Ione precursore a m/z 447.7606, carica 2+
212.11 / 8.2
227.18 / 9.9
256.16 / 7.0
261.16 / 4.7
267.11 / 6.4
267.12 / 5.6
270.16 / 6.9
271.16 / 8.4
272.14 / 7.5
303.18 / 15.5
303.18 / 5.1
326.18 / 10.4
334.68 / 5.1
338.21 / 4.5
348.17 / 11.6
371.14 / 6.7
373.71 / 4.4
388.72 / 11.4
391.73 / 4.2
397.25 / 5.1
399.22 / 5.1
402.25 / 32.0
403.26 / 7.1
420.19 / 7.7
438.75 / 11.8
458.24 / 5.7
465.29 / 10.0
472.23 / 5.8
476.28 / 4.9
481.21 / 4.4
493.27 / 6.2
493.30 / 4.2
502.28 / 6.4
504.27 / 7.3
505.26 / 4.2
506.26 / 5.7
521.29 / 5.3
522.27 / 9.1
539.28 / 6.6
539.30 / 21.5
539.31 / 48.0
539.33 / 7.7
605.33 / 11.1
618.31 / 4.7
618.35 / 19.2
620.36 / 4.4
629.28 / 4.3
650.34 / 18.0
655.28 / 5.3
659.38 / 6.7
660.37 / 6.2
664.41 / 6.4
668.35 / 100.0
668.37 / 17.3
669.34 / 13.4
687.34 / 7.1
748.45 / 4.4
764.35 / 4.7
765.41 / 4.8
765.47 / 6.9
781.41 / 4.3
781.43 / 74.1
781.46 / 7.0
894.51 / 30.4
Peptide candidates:
1) LLEHVAGR: confident
Modifications: none | Chemical formula: C39H67N13O11 | Monoisotopic mass: 893.5083 Da | Precursor mass error: -1.8 ppm | Explained intensity: 47% | Bonds covered: 5 of 7 | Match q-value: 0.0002 | Observed mass: 893.507 Da | Residues the ladder does not order: A6-R8
Peaks accounted for: {"b2+": 227.18, "int EH": 267.11, "y5++": 270.16, "y3+": 303.18, "y6++": 334.68, "b3-H2O+": 338.21, "y4+": 402.25, "parent-H2O++": 438.75, "b4+": 493.27, "y5-NH3+": 522.27, "y5+": 539.31, "y6-H2O+": 650.34, "y6+": 668.35, "y7+": 781.43}

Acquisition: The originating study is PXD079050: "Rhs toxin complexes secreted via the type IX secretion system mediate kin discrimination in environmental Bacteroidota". The sample derives from Chryseobacterium nematophagum. Overnight culture supernatants were filtered and proteins precipitated with TCA, then digested with trypsin by FASP. Peptides were run by nanoLC on a C18 Aurora column coupled to a timsTOF HT in DDA-PASEF mode. Experimental condition: material: culture supernatant (secreted proteins); genotype: wild type; time: overnight culture; extract: TCA precipitation. The digest was prepared with trypsin. Source instrument: timsTOF HT.